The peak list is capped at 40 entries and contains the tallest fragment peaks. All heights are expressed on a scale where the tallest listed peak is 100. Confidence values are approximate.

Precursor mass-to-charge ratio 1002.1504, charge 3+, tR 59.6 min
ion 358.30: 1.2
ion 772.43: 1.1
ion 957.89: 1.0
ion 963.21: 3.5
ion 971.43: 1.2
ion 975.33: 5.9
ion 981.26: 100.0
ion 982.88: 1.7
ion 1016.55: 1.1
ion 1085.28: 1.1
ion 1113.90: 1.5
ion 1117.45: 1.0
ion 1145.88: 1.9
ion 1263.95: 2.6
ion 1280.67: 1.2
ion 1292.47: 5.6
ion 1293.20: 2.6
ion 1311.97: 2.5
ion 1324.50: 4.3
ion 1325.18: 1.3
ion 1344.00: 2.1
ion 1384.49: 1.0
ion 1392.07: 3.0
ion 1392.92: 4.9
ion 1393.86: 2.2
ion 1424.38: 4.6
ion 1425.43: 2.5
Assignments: -
Possible identities: none found

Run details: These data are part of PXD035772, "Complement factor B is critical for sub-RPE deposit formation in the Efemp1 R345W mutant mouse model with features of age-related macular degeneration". The sample comes from Mus musculus. The proteins were cleaved with trypsin. For these measurements the instrument was Orbitrap Fusion Lumos and fragmentation was done by CID. MS2 resolution: low (0.5 m/z tolerance).